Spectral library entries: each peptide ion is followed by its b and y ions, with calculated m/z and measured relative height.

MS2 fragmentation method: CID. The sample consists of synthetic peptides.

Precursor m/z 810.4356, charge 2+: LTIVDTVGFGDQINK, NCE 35
261.156  5 = y2+
328.223  2 = b3+
374.240  4 = y3+
411.211  2 = y7++
427.292  5 = b4+
439.722  1 = y8++
489.256  1 = y9++
502.298  5 = y4+
539.780  1 = y10++
542.318  5 = b5+
597.293  1 = y11++
617.325  9 = y5+
643.366  6 = b6+
646.828  1 = y12++
674.347  39 = y6+
703.370  8 = y13++
742.435  15 = b7+
753.894  1 = y14++
799.456  5 = b8+
821.415  22 = y7+
878.437  100 = y8+
946.524  11 = b9+
977.505  18 = y9+
1003.546  3 = b10+
1078.553  16 = y10+
1118.573  4 = b11+
1193.580  31 = y11+
1246.631  5 = b12+
1292.648  13 = y12+
1359.715  10 = b13+
1405.732  2 = y13+
1473.758  6 = b14+
1506.780  1 = y14+

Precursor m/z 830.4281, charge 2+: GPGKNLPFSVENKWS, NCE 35
292.129  1 = y2+
340.198  2 = b4+
406.227  1 = b8++
420.224  1 = y3+
425.209  1 = y7++
454.241  4 = b5+
499.277  8 = b10++
534.267  3 = y4+
547.269  1 = y9++
567.325  12 = b6+
620.820  6 = b12++
663.310  6 = y5+
664.378  3 = b7+
684.867  13 = b13++
724.880  9 = y12++
753.391  5 = y13++
762.378  3 = y6+
777.907  41 = b14++
801.917  100 = y14++
811.446  9 = b8+
849.410  1 = y7+
898.478  3 = b9+
996.479  2 = y8+
997.547  11 = b10+
1093.531  19 = y9+
1126.589  8 = b11+
1206.615  3 = y10+
1240.632  3 = b12+
1320.658  3 = y11+
1368.727  2 = b13+
1448.753  1 = y12+
1505.775  1 = y13+

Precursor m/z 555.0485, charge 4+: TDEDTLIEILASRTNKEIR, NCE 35
175.119  7 = y1+
182.452  1 = y4+++
209.126  1 = y3++
217.082  26 = b2+
254.149  3 = y6+++
273.174  4 = y4++
288.203  17 = y2+
306.182  2 = y7+++
330.195  2 = y5++
335.193  2 = y8+++
346.124  7 = b3+
358.872  6 = y9+++
380.719  3 = y6++
396.567  14 = y10+++
417.246  7 = y3+
434.261  17 = y11+++
461.151  13 = b4+
477.276  23 = y12+++
545.341  14 = y4+
562.199  4 = b5+
586.348  34 = y15+++
594.346  100 = y10++
600.983  19 = b16+++
624.690  73 = y16+++
643.997  35 = b17+++
650.888  68 = y11++
659.383  19 = y5+
675.283  31 = b6+
681.692  5 = b18+++
715.410  66 = y12++
729.378  6 = b13++
760.431  7 = y6+
771.952  37 = y13++
788.367  16 = b7+
828.494  12 = y14++
879.018  10 = y15++
916.532  1 = y7+
917.410  17 = b8+
936.531  9 = y16++
965.492  1 = b17++
1003.564  1 = y8+
1030.494  8 = b9+
1143.578  1 = b10+
1214.615  1 = b11+
1457.748  1 = b13+

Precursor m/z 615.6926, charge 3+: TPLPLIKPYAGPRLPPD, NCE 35
199.108  2 = b2+
231.098  3 = y2+
299.171  1 = y5++
312.192  13 = b3+
328.150  4 = y3+
347.698  1 = y6++
376.208  1 = y7++
382.257  1 = b7++
409.245  1 = b4+
411.727  1 = y8++
430.784  1 = b8++
441.234  1 = y4+
493.259  1 = y9++
512.315  22 = b9++
522.329  1 = b5+
541.785  5 = y10++
547.834  2 = b10++
576.345  2 = b11++
597.336  10 = y5+
624.871  1 = b12++
635.413  4 = b6+
662.375  3 = y12++
694.388  4 = y6+
702.922  1 = b13++
718.917  8 = y13++
751.410  7 = y7+
759.464  11 = b14++
763.508  2 = b7+
767.443  100 = y14++
807.990  4 = b15++
822.447  4 = y8+
823.985  28 = y15++
856.517  1 = b16++
872.511  3 = y16++
985.510  1 = y9+
1023.624  1 = b9+
1082.563  6 = y10+
1094.661  1 = b10+
1151.682  1 = b11+
1210.658  1 = y11+
1323.742  1 = y12+

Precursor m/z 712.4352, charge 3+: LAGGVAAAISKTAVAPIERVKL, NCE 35
242.150  6 = b3+
258.187  2 = y4++
260.197  8 = y2+
299.171  5 = b4+
359.265  3 = y3+
379.250  2 = y6++
398.240  11 = b5+
427.777  34 = y7++
463.295  16 = y8++
469.277  11 = b6+
470.285  12 = b11++
512.829  14 = y9++
515.366  11 = y4+
540.314  17 = b7+
548.348  5 = y10++
556.327  13 = b13++
598.872  39 = y11++
605.861  21 = b14++
611.351  29 = b8+
641.380  32 = b15++
644.409  29 = y5+
662.919  77 = y12++
689.906  100 = b16++
706.435  5 = y13++
724.435  11 = b9+
746.448  9 = b17++
757.493  13 = y6+
762.977  21 = y14++
798.496  21 = y15++
811.467  21 = b10+
834.014  32 = y16++
854.546  76 = y7+
869.533  80 = y17++
919.067  6 = y18++
925.583  29 = y8+
938.554  36 = b20++
939.562  12 = b11+
947.578  12 = y19++
976.089  66 = y20++
1002.602  36 = b21++
1011.607  19 = y21++
1024.651  21 = y9+
1040.610  11 = b12+
1095.688  5 = y10+
1111.647  6 = b13+
1196.736  9 = y11+
1210.715  2 = b14+
1281.753  6 = b15+
1324.831  1 = y12+
1411.863  1 = y13+

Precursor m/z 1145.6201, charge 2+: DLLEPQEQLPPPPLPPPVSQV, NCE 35
333.177  1 = y3+
342.202  1 = b3+
432.245  1 = y4+
471.245  4 = b4+
529.298  1 = y5+
568.298  1 = b5+
626.351  4 = y6+
696.356  1 = b6+
723.404  47 = y7+
825.399  2 = b7+
836.488  1 = y8+
933.540  1 = y9+
953.457  4 = b8+
1030.593  5 = y10+
1066.542  81 = b9+
1127.646  8 = y11+
1163.594  5 = b10+
1224.699  100 = y12+
1260.647  2 = b11+
1337.783  5 = y13+
1357.700  1 = b12+
1454.753  1 = b13+
1465.841  1 = y14+
1567.837  30 = b14+
1594.884  1 = y15+
1664.889  1 = b15+
1722.943  1 = y16+
1761.942  1 = b16+
1819.995  8 = y17+
1949.038  1 = y18+
1958.063  1 = b18+

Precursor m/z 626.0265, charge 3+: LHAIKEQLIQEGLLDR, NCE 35
175.119  1 = y1+
202.119  1 = y3++
251.150  16 = b2+
282.187  1 = b5++
287.171  1 = y5++
290.146  2 = y2+
322.187  6 = b3+
346.708  1 = b6++
403.230  6 = y3+
410.737  1 = b7++
415.722  2 = y7++
435.271  5 = b4+
467.279  9 = b8++
472.264  2 = y8++
516.314  3 = y4+
523.821  22 = b9++
528.806  1 = y9++
563.366  1 = b5+
573.336  21 = y5+
587.851  25 = b10++
592.835  1 = y10++
652.372  9 = b11++
657.357  1 = y11++
680.883  3 = b12++
692.409  1 = b6+
702.378  18 = y6+
721.404  5 = y12++
737.425  4 = b13++
777.946  14 = y13++
793.967  2 = b14++
813.465  100 = y14++
820.468  2 = b7+
830.437  30 = y7+
851.480  5 = b15++
881.994  2 = y15++
933.552  5 = b8+
943.521  6 = y8+
1046.636  6 = b9+
1056.605  2 = y9+
1174.694  1 = b10+
1184.663  1 = y10+
1303.737  1 = b11+
1313.706  1 = y11+
1441.801  1 = y12+
1473.842  1 = b13+

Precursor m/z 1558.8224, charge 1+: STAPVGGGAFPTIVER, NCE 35
456.245  3 = b5+
513.267  4 = b6+
516.314  10 = y4+
570.288  5 = b7+
617.362  3 = y5+
627.310  3 = b8+
698.347  8 = b9+
714.414  50 = y6+
845.415  17 = b10+
861.483  34 = y7+
932.520  21 = y8+
942.468  2 = b11+
989.541  27 = y9+
1043.516  7 = b12+
1046.563  32 = y10+
1103.584  53 = y11+
1156.600  11 = b13+
1202.653  10 = y12+
1255.668  13 = b14+
1299.706  100 = y13+
1370.743  82 = y14+
1384.711  28 = b15+
1471.790  17 = y15+

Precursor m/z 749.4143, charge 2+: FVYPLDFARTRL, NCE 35
247.144  15 = b2+
288.203  2 = y2+
382.232  86 = y6++
389.251  11 = y3+
410.207  10 = b3+
439.746  5 = y7++
507.260  3 = b4+
544.814  66 = y9++
555.293  1 = b9++
605.816  4 = b10++
616.389  3 = y5+
620.344  3 = b5+
626.346  66 = y10++
675.880  9 = y11++
683.867  56 = b11++
735.371  36 = b6+
763.457  100 = y6+
878.484  7 = y7+
882.440  2 = b7+
953.477  1 = b8+
991.568  3 = y8+
1088.621  15 = y9+
1109.578  10 = b9+
1210.625  4 = b10+
1251.684  4 = y10+

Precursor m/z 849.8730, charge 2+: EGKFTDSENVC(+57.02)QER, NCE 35
304.162  3 = y2+
315.166  2 = b3+
383.174  1 = b7++
432.220  7 = y3+
462.235  13 = b4+
504.717  1 = b9++
511.222  1 = y8++
563.282  7 = b5+
568.735  1 = y9++
592.251  48 = y4+
619.259  1 = y10++
634.267  1 = b11++
678.309  25 = b6+
691.319  14 = y5+
692.794  4 = y11++
756.841  30 = y12++
762.817  1 = b13++
765.341  3 = b7+
785.352  30 = y13++
805.362  35 = y6+
894.384  5 = b8+
934.405  18 = y7+
1008.427  3 = b9+
1021.437  100 = y8+
1107.495  8 = b10+
1136.464  37 = y9+
1237.511  60 = y10+
1267.526  2 = b11+
1384.580  39 = y11+
1395.584  2 = b12+
1524.627  4 = b13+